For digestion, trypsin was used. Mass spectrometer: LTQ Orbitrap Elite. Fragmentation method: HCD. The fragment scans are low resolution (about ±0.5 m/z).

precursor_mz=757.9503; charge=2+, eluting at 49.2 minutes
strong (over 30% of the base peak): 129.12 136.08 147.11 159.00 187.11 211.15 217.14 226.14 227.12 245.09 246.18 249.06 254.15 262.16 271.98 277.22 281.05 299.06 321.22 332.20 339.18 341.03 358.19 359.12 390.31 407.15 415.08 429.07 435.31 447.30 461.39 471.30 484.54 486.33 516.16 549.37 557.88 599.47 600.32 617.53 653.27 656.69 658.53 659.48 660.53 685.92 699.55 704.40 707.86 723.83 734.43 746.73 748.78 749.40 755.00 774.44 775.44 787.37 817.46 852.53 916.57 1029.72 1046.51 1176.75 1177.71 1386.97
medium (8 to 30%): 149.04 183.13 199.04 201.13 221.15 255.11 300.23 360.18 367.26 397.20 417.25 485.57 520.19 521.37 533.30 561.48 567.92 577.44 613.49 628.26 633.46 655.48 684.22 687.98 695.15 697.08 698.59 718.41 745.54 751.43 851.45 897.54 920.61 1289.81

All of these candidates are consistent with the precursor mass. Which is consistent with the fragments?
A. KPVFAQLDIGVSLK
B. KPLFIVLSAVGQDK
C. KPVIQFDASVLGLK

The answer is B. Totals of matched b and y ions: 6 for A, 18 for B and 7 for C.

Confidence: 0.99
Identified fragments:
- 916.57: y9
- 129.12: y1-H2O
- 1029.72: y10
- 1176.75: y11
- 817.46: y8
- 339.18: b3
- 486.33: b4
- 447.30: y4
- 226.14: b2
- 147.11: y1
- 1386.97: y13
- 704.40: y7
- 748.78: prec-H2O²⁺
- 599.47: b5
- 1177.71: y11 iso1
- 262.16: y2
- 390.31: y3
- 1289.81: y12
- 698.59: b6